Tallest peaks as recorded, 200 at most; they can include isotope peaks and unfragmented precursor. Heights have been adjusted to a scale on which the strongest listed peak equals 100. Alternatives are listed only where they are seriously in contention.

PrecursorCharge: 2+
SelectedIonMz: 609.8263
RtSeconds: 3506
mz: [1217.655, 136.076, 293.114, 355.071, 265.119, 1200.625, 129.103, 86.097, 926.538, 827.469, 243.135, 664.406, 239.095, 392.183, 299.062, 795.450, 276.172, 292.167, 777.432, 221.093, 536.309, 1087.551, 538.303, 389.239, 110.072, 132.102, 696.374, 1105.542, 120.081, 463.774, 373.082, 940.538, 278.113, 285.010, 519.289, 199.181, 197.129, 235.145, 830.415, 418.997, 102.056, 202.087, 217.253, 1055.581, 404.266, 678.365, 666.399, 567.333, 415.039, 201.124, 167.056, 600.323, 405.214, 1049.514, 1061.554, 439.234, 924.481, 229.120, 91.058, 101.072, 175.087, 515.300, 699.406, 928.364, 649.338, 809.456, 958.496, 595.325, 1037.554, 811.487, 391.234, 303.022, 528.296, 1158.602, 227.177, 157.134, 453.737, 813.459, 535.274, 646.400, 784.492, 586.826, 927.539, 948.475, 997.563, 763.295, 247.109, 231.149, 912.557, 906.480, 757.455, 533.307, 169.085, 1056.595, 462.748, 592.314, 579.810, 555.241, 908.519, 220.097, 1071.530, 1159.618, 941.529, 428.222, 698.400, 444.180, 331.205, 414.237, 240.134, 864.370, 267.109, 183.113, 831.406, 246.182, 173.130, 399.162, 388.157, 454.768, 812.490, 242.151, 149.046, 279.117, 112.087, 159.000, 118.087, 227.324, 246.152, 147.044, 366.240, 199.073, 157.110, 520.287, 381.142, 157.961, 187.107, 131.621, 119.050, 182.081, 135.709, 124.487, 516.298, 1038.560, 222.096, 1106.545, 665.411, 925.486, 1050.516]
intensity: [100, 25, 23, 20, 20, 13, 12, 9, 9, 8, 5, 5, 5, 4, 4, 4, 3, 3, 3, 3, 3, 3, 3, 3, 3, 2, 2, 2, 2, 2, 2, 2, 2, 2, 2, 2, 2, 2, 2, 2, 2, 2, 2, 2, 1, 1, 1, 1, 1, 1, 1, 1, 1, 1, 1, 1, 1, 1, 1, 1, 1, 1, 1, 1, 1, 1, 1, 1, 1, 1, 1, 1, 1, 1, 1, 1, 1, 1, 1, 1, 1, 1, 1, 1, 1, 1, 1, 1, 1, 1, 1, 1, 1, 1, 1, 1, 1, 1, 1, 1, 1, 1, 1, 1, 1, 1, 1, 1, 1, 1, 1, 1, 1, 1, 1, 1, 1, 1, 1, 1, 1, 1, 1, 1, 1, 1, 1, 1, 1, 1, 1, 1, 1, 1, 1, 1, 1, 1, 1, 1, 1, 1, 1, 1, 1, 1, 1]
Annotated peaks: immonium L/I = 86.097 | immonium E = 102.056 | immonium F = 120.081 | y1 = 132.102 | immonium Y = 136.076 | y2-H2O = 243.135 | a2 = 265.119 | b2 = 293.114 | y3 = 389.239 | int(VYK) = 391.234 | b3 = 392.183 | int(KFK) = 404.266 | int(FKE) = 405.214 | y6^2 = 414.237 | int(YKF) = 439.234 | y7-H2O^2 = 454.768 | y7^2 = 463.774 | y8^2 = 528.296 | int(KFKE) = 533.307 | b8-H2O^2 = 535.274 | y4 = 536.309 | int(VYKF) = 538.303 | int(YKFK) = 567.333 | y5-H2O = 646.400 | y5 = 664.406 | y5+i = 665.411 | y6-H2O = 809.456 | y6 = 827.469 | b6 = 830.415 | y7-H2O = 908.519 | y7 = 926.538 | y7+i = 927.539 | y8 = 1055.581 | b8 = 1087.551
Suggested sequence: YEVYKFKEI (very strong, 99%)
Monoisotopic mass: 1217.6332 Da | Explained intensity: 37% | Bond coverage: 7 of 8 | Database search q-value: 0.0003 | Source protein: Vacuolar protein sorting-associated protein 41 homolog (VPS41, P49754) | Residues: 431-439 | Species: Homo sapiens | Neutral mass: 1217.638 Da

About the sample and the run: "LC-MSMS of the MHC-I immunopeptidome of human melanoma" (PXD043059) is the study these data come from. Origin (species): Homo sapiens. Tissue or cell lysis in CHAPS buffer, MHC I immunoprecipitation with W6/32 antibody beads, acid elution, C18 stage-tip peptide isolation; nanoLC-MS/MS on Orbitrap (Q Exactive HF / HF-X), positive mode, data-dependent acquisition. Measurement was carried out with no protease digestion.